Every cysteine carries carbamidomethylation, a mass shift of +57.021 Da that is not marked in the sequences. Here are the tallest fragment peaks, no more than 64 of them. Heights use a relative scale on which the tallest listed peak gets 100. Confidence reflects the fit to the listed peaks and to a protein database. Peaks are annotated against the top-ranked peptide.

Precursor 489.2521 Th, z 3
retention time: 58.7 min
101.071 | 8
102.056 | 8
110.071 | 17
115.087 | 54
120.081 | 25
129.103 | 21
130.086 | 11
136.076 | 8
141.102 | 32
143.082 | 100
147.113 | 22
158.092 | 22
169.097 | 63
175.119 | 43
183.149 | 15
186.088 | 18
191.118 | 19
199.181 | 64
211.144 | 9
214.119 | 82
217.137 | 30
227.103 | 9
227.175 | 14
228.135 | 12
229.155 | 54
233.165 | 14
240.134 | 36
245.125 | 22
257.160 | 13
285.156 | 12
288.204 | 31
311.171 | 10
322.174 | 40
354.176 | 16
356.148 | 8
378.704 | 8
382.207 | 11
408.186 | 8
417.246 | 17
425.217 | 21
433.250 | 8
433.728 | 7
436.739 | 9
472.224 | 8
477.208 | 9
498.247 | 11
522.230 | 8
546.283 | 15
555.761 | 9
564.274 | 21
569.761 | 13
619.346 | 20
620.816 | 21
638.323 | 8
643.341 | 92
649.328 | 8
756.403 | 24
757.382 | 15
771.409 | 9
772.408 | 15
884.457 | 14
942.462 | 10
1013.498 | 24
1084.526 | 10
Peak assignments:
y1 +R: 175.119
y2 +L: 288.204
y3 +E: 417.246
y4 +E: 546.283
y5 +P: 643.341
y5++: 322.174
y6 +N: 757.382
y8 +NA: 942.462
y9 +A: 1013.498
y10 +A: 1084.526
b2 +AA: 143.082
b3 +A: 214.119
b4 +A: 285.156
b5 +P: 382.207
b8 +AAN: 638.323
y1-NH3: 158.092
y9-H2O++: 498.247
a2: 115.087
a4: 257.160
int(AP-CO): 141.102
int(AP): 169.097
int(AN): 186.088
int(PE): 227.103
int(AAP): 240.134
int(AAAP): 311.171
int(PAAN): 354.176
int(PAANA): 425.217
immonium E: 102.056
Shortlist:
1. AAAAPAANANPEELR (almost certain)
Formula: C61H100N20O22 | Theoretical neutral mass: 1464.7321 Da | Mass error: +1.6 ppm | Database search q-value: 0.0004 | From protein: ATP synthase subunit delta, mitochondrial (F58F12.1, Q09544) | Protein positions: 18-32 | Measured neutral mass: 1464.734 Da

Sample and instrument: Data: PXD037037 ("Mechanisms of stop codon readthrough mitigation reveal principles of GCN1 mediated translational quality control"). Species listed for the study: Caenorhabditis elegans and Homo sapiens. Proteins were cut into peptides with trypsin. Spectra were acquired by HCD fragmentation; the instrument was Q Exactive HF.